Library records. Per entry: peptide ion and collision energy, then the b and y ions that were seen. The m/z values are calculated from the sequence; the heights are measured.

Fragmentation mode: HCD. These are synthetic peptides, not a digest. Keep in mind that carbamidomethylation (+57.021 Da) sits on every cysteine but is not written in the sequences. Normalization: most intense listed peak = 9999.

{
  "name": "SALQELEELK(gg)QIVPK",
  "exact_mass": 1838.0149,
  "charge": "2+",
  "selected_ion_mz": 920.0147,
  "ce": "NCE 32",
  "mass": [147.113, 159.076, 244.166, 272.160, 343.234, 400.219, 456.318, 529.262, 584.377, 642.346, 692.359, 771.388, 784.438, 826.515, 840.980, 900.431, 939.599, 1013.515, 1068.641, 1197.684, 1255.653, 1310.768, 1383.711, 1439.810, 1496.796, 1567.869, 1595.864],
  "I": [900, 900, 9999, 1400, 2099, 1000, 400, 1999, 1300, 700, 200, 600, 200, 1899, 200, 1000, 1100, 900, 1999, 3100, 300, 2400, 300, 1899, 200, 500, 400],
  "assignment": ["y1", "b2", "y2", "b3", "y3", "b4", "y4", "b5", "y5", "b6", "b11++", "b7", "y12++", "y6", "y13++", "b8", "y7", "b9", "y8", "y9", "b10", "y10", "b11", "y11", "b12", "y12", "b13"]
}

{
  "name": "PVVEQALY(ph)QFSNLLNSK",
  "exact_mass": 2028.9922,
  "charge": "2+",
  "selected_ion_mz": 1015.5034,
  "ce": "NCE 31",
  "mass": [147.113, 197.128, 234.145, 296.197, 348.188, 425.239, 461.272, 553.298, 574.356, 624.335, 688.399, 737.419, 775.431, 922.499, 980.449, 1050.558, 1108.507, 1255.576, 1293.588, 1406.672, 1477.709, 1569.735, 1734.810, 1833.878],
  "I": [400, 9999, 2199, 5097, 4899, 4899, 3798, 3401, 1999, 4699, 2199, 2099, 3701, 3899, 1700, 3701, 1500, 300, 5000, 3601, 4699, 400, 900, 400],
  "assignment": ["y1", "b2", "y2", "b3", "y3", "b4", "y4", "b5", "y5", "b6", "y6", "b7", "y7", "y8", "b8", "y9", "b9", "b10", "y10", "y11", "y12", "b13", "y14", "y15"]
}

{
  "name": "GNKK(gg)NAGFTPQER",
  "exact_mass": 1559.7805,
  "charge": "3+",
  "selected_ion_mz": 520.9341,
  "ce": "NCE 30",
  "mass": [172.072, 175.119, 265.140, 300.167, 304.162, 315.664, 328.677, 364.196, 392.707, 432.220, 453.227, 466.241, 516.765, 529.273, 542.305, 630.321, 631.318, 656.347, 695.365, 727.385, 777.389, 784.406, 834.410, 905.448, 931.474, 1032.522],
  "I": [300, 600, 3000, 200, 200, 1000, 100, 400, 200, 700, 100, 400, 700, 9999, 200, 3100, 900, 400, 400, 600, 1200, 600, 1700, 300, 400, 300],
  "assignment": ["b2", "y1", "y4++", "b3", "y2", "y5++", "b5++", "b6++", "b7++", "y3", "y8++", "b8++", "b9++", "y4", "b4", "y5", "y10++", "b5", "y11++", "b6", "y6", "b7", "y7", "y8", "b8", "b9"]
}

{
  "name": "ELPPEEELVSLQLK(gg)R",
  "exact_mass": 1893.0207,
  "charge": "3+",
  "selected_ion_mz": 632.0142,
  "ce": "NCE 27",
  "mass": [175.119, 243.134, 265.674, 329.703, 386.245, 417.257, 429.761, 479.296, 530.341, 658.399, 695.325, 771.484, 777.928, 824.367, 826.454, 858.516, 937.451, 957.584, 1070.668],
  "I": [300, 800, 200, 300, 500, 800, 700, 200, 1700, 2400, 1600, 700, 2099, 100, 9999, 1899, 200, 300, 100],
  "assignment": ["y1", "b2", "y3++", "y4++", "y5++", "y2", "y6++", "y7++", "y3", "y4", "b6", "y5", "y12++", "b7", "y13++", "y6", "b8", "y7", "y8"]
}

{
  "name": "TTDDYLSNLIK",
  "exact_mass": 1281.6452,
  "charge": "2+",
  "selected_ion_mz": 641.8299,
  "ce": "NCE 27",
  "mass": [147.113, 203.103, 260.197, 318.130, 373.281, 433.157, 487.324, 574.356, 591.306, 596.220, 687.440, 709.304, 850.503, 965.530, 1023.463, 1080.557, 1181.605],
  "I": [1200, 4799, 900, 700, 400, 1300, 700, 3601, 500, 600, 4099, 200, 2600, 2900, 300, 9999, 800],
  "assignment": ["y1", "b2", "y2", "b3", "y3", "b4", "y4", "y5", "y10++", "b5", "y6", "b6", "y7", "y8", "b9", "y9", "y10"]
}

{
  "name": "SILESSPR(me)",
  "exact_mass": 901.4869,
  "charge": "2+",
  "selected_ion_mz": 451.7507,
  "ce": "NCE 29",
  "mass": [189.135, 201.123, 286.187, 314.207, 351.693, 373.219, 443.250, 460.251, 589.294, 702.378],
  "I": [300, 4899, 300, 600, 400, 500, 200, 5200, 5400, 9999],
  "assignment": ["y1", "b2", "y2", "b3", "y6++", "y3", "b4", "y4", "y5", "y6"]
}

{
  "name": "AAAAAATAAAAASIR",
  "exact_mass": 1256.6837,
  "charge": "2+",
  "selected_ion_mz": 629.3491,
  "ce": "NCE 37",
  "mass": [143.081, 175.119, 214.119, 285.156, 288.203, 356.193, 375.235, 427.230, 446.272, 517.309, 528.278, 588.346, 599.315, 659.383, 670.352, 730.421, 831.468, 902.505, 973.543, 1044.580, 1115.617],
  "I": [4799, 3899, 9999, 6498, 400, 3501, 600, 700, 1100, 1700, 600, 2800, 500, 5497, 200, 5600, 8197, 7797, 5200, 1400, 400],
  "assignment": ["b2", "y1", "b3", "b4", "y2", "b5", "y3", "b6", "y4", "y5", "b7", "y6", "b8", "y7", "b9", "y8", "y9", "y10", "y11", "y12", "y13"]
}

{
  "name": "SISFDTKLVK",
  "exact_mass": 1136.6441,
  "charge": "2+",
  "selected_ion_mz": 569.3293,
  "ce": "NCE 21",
  "mass": [147.113, 201.123, 246.181, 288.155, 359.265, 425.755, 469.271, 487.360, 525.813, 550.251, 588.408, 651.298, 703.435, 779.393, 850.503, 892.477, 937.535, 991.546],
  "I": [1200, 4199, 400, 1200, 300, 300, 9398, 200, 600, 300, 700, 100, 1300, 200, 1500, 500, 9999, 1400],
  "assignment": ["y1", "b2", "y2", "b3", "y3", "y7++", "y8++", "y4", "y9++", "b5", "y5", "b6", "y6", "b7", "y7", "b8", "y8", "b9"]
}